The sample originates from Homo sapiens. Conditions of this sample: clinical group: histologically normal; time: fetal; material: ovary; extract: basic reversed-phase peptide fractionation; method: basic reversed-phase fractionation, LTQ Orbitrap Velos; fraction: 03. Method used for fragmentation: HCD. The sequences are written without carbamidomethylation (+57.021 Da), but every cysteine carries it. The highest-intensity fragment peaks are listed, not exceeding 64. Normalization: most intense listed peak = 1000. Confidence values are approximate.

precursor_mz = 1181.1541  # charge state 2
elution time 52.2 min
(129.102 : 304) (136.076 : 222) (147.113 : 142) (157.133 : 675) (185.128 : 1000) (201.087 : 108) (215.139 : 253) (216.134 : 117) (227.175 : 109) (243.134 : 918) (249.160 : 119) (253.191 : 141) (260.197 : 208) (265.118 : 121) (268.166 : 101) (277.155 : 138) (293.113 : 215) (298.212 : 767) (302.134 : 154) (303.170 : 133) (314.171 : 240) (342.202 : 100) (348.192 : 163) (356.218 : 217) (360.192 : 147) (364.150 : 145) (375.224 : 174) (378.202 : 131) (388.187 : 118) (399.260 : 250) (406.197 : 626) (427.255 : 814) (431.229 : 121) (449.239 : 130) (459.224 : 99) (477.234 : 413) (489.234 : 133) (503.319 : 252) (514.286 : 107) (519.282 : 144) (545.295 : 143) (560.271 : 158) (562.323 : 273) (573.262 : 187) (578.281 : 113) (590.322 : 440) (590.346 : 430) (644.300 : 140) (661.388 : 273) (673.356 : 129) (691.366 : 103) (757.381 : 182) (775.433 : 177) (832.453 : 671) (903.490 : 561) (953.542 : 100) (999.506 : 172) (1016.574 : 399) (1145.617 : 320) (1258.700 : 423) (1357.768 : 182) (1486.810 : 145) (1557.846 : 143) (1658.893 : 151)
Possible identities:
1. AILEYLTAEVLELAGNASKDLK (99%)
Modified residues: none
Elemental formula: C106H177N25O35
Precursor mass error: +4.1 ppm
Intensity explained: 82%
Order not shown by the fragments: A1-I2
Annotation:
ion	m/z
y_1+	147.113
y_2+	260.197
y_3+	375.224
y_4+	503.319
y_5+	590.346
y_6+	661.388
y_7+	775.433
y_8+	832.453
y_9+	903.490
y_10+	1016.574
y_11+	1145.617
y_12+	1258.700
y_13+	1357.768
y_14+	1486.810
y_15+	1557.846
y_16+	1658.893
b_2+	185.128
b_3+	298.212
b_4+	427.255
b_5+	590.322
y_1-H2O+	129.102
a_2+	157.133
a_4+	399.260
a_5+	562.323
internal AE	201.087
internal LT	215.139
internal SK	216.134
internal IL	227.175
internal LE	243.134
internal YL-CO	249.160
internal EY-CO	265.118
internal YL	277.155
internal EY	293.113
internal TAE	302.134
internal ELA	314.171
internal EVL	342.202
internal ILE	356.218
internal YLT-H2O	360.192
internal YLT	378.202
internal LEY-H2O	388.187
internal LEY	406.197
internal YLTA	449.239
internal ILEY	519.282
immonium Y	136.076